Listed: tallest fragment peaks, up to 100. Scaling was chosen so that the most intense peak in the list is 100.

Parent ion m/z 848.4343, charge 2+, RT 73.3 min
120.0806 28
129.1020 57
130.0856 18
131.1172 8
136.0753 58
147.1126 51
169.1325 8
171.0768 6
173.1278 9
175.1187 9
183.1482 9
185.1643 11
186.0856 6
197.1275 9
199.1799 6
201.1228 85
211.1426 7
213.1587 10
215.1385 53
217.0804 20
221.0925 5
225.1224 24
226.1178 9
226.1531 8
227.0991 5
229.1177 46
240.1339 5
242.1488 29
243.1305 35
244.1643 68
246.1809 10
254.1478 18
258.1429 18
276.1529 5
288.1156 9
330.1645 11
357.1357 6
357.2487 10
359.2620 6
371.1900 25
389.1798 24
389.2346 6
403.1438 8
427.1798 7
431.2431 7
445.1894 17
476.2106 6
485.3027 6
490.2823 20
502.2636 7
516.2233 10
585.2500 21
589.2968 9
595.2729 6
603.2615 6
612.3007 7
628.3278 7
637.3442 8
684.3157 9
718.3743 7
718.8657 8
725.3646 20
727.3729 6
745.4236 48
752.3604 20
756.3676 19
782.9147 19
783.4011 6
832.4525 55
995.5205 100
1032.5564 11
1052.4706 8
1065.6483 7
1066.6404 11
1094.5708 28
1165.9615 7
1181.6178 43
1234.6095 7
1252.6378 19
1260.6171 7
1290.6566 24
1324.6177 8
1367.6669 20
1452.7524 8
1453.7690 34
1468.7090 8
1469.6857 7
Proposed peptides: {"ELYGSNGPQLFTIEK": "99%"}
Mods: none; Elemental formula: C77H118N18O25; Calculated monoisotopic mass: 1694.8516 Da; Precursor error: +1.5 ppm; Explained intensity: 28%; Cleavages seen: 8 of 14; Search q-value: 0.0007; Observed mass: 1694.854 Da; Residues whose order the peaks leave open: E1-L2, G4-N6, G7-L10
Marked peaks: {"immonium Y": 136.0753, "y1-H2O": 129.1020, "a2": 215.1385, "y1": 147.1126, "b2": 243.1305, "immonium F": 120.0806, "y12": 1290.6566, "b2-H2O": 225.1224, "y4": 490.2823, "y1-NH3": 130.0856, "y2-H2O": 258.1429, "y9": 1032.5564, "y13-NH3++": 718.8657, "y5": 637.3442, "y13-H2O++": 718.3743, "y7-NH3++": 431.2431, "y3": 389.2346, "y13++": 727.3729, "y2": 276.1529}
Probably co-isolated: DITDASVYSPYQLPK (2+, m/z 848.93): b2 229.1177, y2 244.1643, b3 330.1645, y3 357.2487, b4 445.1894, y4 485.3027, b5 516.2233, y7 832.4525, y9 1094.5708, y11 1252.6378, y12 1367.6669, y13 1468.7090

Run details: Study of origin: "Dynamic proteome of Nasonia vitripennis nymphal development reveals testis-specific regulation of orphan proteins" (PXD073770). The sample analysed here came from Nasonia vitripennis. The digest was prepared with trypsin. The spectra were recorded on Q Exactive HF.